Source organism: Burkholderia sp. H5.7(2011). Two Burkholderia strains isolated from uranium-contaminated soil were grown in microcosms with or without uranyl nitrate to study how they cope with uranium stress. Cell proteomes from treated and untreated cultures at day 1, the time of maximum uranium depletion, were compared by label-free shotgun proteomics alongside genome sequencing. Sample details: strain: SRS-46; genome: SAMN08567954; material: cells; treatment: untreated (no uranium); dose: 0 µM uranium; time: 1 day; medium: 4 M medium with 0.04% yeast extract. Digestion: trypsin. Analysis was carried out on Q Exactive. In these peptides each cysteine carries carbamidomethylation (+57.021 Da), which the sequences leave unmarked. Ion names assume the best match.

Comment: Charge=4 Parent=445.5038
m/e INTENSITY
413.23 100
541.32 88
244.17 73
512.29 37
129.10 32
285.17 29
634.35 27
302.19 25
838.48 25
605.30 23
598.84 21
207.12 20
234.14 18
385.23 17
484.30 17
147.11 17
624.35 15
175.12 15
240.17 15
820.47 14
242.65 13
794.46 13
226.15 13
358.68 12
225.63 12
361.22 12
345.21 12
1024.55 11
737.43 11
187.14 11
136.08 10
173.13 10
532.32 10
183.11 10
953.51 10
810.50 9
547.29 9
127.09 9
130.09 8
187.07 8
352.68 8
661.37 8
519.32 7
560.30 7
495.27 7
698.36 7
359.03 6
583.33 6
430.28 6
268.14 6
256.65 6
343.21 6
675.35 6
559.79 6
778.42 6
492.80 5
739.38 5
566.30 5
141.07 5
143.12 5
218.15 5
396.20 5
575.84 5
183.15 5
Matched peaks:
y1 +K	147.11
y2 +P	244.17
y3 +T	345.21
y8++	492.80
y9++ +P	541.32
y9+++	361.22
y10++ +D	598.84
y11++ +A	634.35
b2 +RQ	285.17
b3 +Q	413.23
b3++	207.12
b4 +V	512.29
b4++	256.65
b5 +A	583.33
b6 +D	698.36
y1-H2O	129.10
y1-NH3	130.09
y2-H2O	226.15
y9-H2O++	532.32
b2-NH3	268.14
b3-NH3	396.20
b4-NH3	495.27
b5-NH3	566.30
a3	385.23
a4	484.30
internal-AD	187.07
internal-PLRQE	624.35
internal-PLRQEI	737.43
Assignment: RQQVADPLRQEITPK
Probability: 99%
Calculated mass: 1777.9799 Da
Bond coverage: 9 of 14
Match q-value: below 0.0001
Protein: ATP-dependent protease ATPase subunit HslU (hslU, A0ABN5CXX0)
Residues whose order the peaks leave open: R1-Q2, L8-I12